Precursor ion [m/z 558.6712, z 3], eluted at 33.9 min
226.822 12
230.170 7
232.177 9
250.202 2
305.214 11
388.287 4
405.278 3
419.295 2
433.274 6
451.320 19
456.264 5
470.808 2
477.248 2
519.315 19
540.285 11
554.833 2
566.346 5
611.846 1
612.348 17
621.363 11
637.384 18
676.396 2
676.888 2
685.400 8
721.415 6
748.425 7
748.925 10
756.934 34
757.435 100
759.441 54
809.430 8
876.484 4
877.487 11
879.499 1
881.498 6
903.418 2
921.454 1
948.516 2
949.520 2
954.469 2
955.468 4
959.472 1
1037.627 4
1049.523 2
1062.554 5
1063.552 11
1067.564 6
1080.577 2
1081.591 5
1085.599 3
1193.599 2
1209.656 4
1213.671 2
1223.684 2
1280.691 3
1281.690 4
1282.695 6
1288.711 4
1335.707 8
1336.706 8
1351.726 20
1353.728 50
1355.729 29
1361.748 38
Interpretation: [+304.2071]-QK[+304.2071]GDADK[+304.2071] [99%]
Modifications: a TMTpro tag on the N-terminus, a TMTpro tag on K2 and a TMTpro tag on K7
Theoretical neutral mass: 1672.9930 Da
Precursor error: -0.7 ppm
Intensity explained: 18%
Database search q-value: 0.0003
Observed mass: 1672.992 Da
Matched peaks: 305.214 cleaved tag | 405.278 a1 | 433.274 b1 | 451.320 y1 | 519.315 b4^2+ | 554.833 b5^2+ | 566.346 y2 | 612.348 b6^2+ | 637.384 y3 | 809.430 y5 | 1037.627 b4 | 1223.684 b6

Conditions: Proteins were digested with trypsin. The mass spectrometer was Orbitrap Fusion Lumos.